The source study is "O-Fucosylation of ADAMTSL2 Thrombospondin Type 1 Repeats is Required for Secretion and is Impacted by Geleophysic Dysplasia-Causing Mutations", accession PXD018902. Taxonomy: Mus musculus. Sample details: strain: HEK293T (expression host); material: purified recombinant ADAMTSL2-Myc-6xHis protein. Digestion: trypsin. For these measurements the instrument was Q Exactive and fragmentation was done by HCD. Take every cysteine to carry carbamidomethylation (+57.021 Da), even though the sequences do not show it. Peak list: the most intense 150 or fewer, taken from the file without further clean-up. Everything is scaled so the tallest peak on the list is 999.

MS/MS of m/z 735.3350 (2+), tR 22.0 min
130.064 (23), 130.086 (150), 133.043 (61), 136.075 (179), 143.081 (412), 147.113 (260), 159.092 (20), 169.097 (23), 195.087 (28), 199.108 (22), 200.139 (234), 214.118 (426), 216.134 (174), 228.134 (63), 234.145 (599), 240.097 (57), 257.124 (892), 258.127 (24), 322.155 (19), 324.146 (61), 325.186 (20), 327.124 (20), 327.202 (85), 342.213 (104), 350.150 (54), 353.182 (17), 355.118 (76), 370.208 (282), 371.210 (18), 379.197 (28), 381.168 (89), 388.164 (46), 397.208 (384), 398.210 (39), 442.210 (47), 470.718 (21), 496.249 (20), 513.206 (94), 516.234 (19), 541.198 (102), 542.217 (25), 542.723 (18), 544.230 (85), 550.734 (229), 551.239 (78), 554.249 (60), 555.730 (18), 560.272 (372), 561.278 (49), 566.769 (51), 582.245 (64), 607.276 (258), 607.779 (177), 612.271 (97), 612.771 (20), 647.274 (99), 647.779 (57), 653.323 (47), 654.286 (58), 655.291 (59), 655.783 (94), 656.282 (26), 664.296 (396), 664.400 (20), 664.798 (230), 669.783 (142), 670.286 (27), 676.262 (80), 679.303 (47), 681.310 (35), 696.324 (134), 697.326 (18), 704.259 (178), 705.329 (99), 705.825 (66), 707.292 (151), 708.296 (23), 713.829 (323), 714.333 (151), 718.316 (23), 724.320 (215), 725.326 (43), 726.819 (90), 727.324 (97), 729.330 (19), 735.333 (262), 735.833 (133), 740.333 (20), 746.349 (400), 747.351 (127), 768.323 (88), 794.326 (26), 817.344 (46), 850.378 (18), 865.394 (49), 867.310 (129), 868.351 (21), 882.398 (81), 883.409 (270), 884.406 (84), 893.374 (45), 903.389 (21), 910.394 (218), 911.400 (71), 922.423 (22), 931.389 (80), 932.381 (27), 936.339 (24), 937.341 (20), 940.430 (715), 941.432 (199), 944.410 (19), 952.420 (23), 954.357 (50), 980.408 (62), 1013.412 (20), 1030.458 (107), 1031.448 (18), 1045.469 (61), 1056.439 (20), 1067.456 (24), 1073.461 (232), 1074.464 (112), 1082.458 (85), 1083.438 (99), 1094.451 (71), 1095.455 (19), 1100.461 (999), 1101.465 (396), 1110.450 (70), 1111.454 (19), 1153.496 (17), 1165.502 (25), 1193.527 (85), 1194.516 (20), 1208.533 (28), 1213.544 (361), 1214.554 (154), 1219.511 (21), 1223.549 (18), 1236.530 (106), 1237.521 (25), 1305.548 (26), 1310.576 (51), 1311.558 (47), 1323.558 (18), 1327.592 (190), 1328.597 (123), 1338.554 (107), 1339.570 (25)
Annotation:
| m/z | ion |
|---|---|
| 147.113 | y1 +K |
| 234.145 | y2 +S |
| 397.208 | y3 +Y |
| 560.272 | y4 +Y |
| 746.349 | y5 +W |
| 883.409 | y6 +H |
| 442.210 | y6++ |
| 940.430 | y7 +G |
| 470.718 | y7++ |
| 1100.461 | y8 +C |
| 550.734 | y8++ |
| 1213.544 | y9 +L |
| 607.276 | y9++ |
| 1327.592 | y10 +N |
| 664.296 | y10++ |
| 143.081 | b1 +(carb)-V |
| 257.124 | b2 +N |
| 370.208 | b3 +L |
| 724.320 | b6 +CGH |
| 910.394 | b7 +W |
| 1073.461 | b8 +Y |
| 1236.530 | b9 +Y |
| 1323.558 | b10 +S |
| 130.086 | y1-NH3 |
| 216.134 | y2-H2O |
| 379.197 | y3-H2O |
| 729.330 | y5-NH3 |
| 865.394 | y6-H2O |
| 922.423 | y7-H2O |
| 1082.458 | y8-H2O |
| 1083.438 | y8-NH3 |
| 542.217 | y8-NH3++ |
| 655.291 | y10-H2O++ |
| 655.783 | y10-NH3++ |
| 240.097 | b2-NH3 |
| 353.182 | b3-NH3 |
| 707.292 | b6-NH3 |
| 893.374 | b7-NH3 |
| 1056.439 | b8-NH3 |
| 1305.548 | b10-H2O |
| 342.213 | a3 |
| 696.324 | a6 |
| 882.398 | a7 |
| 1045.469 | a8 |
| 1208.533 | a9 |
| 726.819 | precursor-NH3++ |
| 735.333 | precursor++ |
| 195.087 | int GH |
| 200.139 | int NL-CO |
| 228.134 | int NL |
| 322.155 | int WY-CO |
| 324.146 | int HW |
| 350.150 | int WY |
| 355.118 | int CGH |
| 381.168 | int GHW |
| 388.164 | int NLC |
| 541.198 | int CGHW |
| 544.230 | int GHWY |
| 133.043 | imm(C(cam)) |
| 136.075 | imm(Y) |
| 159.092 | imm(W) |
| 258.127 | b2 isotope |
| 371.210 | b3 isotope |
| 398.210 | y3 isotope |
| 542.723 | y8-NH3++ isotope |
| 551.239 | y8++ isotope |
| 561.278 | y4 isotope |
| 607.779 | y9++ isotope |
| 656.282 | y10-NH3++ isotope |
| 664.798 | y10++ isotope |
| 697.326 | a6 isotope |
| 708.296 | b6-NH3 isotope |
| 725.326 | b6 isotope |
| 727.324 | precursor-NH3++ isotope |
| 735.833 | precursor++ isotope |
| 747.351 | y5 isotope |
| 884.406 | y6 isotope |
| 911.400 | b7 isotope |
| 941.432 | y7 isotope |
| 1074.464 | b8 isotope |
| 1101.465 | y8 isotope |
| 1214.554 | y9 isotope |
| 1328.597 | y10 isotope |
Peptide: (carb)-VNLCGHWYYSK [0.80]; alternatively anything else [0.20]
Observed mass: 1468.655 Da